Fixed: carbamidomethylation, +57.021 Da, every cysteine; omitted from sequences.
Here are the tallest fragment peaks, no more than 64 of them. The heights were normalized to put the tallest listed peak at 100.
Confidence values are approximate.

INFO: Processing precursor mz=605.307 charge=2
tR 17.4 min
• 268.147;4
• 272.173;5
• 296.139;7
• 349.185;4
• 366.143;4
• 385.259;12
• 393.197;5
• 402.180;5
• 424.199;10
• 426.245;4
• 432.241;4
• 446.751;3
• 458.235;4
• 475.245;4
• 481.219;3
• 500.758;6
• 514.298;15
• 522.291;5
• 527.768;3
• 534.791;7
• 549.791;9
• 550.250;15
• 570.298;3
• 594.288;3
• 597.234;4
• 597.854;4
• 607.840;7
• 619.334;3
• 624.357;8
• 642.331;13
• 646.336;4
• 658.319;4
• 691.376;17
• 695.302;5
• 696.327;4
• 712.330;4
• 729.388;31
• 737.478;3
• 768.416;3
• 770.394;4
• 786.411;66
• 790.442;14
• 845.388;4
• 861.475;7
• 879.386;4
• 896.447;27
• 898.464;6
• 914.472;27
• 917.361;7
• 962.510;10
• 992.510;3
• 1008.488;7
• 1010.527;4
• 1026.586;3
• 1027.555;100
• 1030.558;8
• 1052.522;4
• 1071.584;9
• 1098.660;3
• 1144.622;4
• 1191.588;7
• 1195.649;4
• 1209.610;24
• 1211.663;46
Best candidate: unknown

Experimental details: Sample from Homo sapiens. Digest: trypsin. Instrument = maXis.